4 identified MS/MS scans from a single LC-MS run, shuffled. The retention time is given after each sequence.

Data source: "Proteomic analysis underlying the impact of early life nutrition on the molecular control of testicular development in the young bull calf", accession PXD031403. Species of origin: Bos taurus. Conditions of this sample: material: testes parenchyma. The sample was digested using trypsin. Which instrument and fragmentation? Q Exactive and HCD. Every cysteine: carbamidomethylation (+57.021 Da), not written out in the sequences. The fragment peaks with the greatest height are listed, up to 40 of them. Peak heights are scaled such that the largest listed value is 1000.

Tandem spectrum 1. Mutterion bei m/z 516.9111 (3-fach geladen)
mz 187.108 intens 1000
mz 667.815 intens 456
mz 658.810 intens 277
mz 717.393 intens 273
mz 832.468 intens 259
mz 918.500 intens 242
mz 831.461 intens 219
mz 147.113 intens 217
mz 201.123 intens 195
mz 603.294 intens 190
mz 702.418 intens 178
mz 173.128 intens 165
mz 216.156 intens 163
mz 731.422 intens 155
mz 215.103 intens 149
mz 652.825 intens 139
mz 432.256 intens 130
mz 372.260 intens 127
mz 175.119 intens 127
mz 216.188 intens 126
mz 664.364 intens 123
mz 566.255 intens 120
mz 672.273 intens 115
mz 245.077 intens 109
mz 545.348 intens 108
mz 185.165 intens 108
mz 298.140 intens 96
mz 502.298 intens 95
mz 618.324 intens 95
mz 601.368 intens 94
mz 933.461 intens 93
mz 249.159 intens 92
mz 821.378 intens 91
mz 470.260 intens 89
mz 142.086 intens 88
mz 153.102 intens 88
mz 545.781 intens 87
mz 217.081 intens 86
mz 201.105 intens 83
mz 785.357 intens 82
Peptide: DVEDEETWIREK
Confidence: confident
Marked peaks:
m/z 147.113: y1
m/z 187.108: a2
m/z 215.103: b2
m/z 217.081: internal-ED-CO
m/z 245.077: internal-ED
m/z 432.256: y3
m/z 545.781: y8²⁺
m/z 603.294: y9²⁺
m/z 658.810: y10-H2O²⁺
m/z 667.815: y10²⁺
m/z 731.422: y5
m/z 832.468: y6
Further peaks fit a co-eluting peptide: LSETVDLVR, 2+, precursor 516.29. Ions: y1 175.119, b2 201.123, y4 502.298, y5 601.368, y6 702.418, y7 831.461
RT: 50.8 min

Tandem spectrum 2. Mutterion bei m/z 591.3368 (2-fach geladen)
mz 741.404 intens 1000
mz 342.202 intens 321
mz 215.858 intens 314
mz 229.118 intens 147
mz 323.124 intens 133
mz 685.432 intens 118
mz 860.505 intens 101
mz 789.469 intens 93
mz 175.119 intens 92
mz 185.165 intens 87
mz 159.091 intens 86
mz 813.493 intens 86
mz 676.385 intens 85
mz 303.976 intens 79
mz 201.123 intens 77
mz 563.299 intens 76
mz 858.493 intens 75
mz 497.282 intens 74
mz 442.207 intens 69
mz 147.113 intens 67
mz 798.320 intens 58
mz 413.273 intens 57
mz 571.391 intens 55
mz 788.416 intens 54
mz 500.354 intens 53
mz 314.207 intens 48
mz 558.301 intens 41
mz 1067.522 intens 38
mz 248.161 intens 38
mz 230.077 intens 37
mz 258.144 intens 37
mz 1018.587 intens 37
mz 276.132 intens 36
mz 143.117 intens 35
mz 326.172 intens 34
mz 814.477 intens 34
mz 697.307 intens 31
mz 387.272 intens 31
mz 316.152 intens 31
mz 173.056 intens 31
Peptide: LDLVPFPQPR
Confidence: confident
Marked peaks:
m/z 175.119: y1
m/z 201.123: a2
m/z 229.118: b2
m/z 314.207: a3
m/z 342.202: b3
m/z 497.282: y4
m/z 741.404: y6
RT: 84.9 min

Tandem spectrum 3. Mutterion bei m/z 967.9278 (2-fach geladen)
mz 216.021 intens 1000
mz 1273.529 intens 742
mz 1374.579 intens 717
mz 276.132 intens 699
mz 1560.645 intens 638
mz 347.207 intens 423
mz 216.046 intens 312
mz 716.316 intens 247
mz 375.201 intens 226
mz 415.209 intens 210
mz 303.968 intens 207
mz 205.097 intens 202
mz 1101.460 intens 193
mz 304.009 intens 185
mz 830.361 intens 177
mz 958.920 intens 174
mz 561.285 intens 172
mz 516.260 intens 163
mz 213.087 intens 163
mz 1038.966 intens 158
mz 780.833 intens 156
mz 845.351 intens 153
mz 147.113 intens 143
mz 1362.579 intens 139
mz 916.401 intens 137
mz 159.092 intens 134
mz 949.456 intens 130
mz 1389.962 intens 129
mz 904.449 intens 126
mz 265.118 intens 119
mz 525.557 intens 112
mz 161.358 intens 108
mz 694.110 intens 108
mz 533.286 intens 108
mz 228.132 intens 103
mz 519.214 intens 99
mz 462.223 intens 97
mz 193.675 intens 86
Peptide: FGAVWTGDNAAEWDHMK
Confidence: confident
Marked peaks:
m/z 147.113: y1
m/z 159.092: imm(W)
m/z 205.097: b2
m/z 228.132: internal-GAV
m/z 276.132: b3
m/z 347.207: a4
m/z 375.201: b4
m/z 415.209: y3
m/z 533.286: a5
m/z 561.285: b5
m/z 716.316: y5
m/z 780.833: y13²⁺
m/z 830.361: y14²⁺
m/z 845.351: y6
m/z 916.401: y7
m/z 958.920: precursor-H2O²⁺
m/z 1101.460: y9
m/z 1273.529: y11
m/z 1374.579: y12
m/z 1560.645: y13
RT: 75.2 min

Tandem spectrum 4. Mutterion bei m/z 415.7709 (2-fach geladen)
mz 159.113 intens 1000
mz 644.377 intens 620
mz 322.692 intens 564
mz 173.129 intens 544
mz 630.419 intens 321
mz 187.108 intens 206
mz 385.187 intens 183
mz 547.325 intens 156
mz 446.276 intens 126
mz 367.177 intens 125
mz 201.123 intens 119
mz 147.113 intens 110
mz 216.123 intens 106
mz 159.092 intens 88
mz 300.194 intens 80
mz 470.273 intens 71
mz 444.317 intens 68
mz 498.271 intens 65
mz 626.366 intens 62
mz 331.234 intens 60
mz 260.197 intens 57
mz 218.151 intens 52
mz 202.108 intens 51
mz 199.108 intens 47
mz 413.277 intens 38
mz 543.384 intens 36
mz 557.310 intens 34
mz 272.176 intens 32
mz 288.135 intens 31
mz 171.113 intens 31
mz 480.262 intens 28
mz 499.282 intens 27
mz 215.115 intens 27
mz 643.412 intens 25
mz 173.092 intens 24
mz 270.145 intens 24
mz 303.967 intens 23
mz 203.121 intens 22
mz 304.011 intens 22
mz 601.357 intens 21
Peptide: SLSVILAK
Confidence: confident
Marked peaks:
m/z 147.113: y1
m/z 173.129: a2
m/z 201.123: b2
m/z 218.151: y2
m/z 270.145: b3-H2O
m/z 300.194: internal-LSV
m/z 331.234: y3
m/z 413.277: internal-LSVI
m/z 444.317: y4
m/z 543.384: y5
m/z 630.419: y6
RT: 57.6 min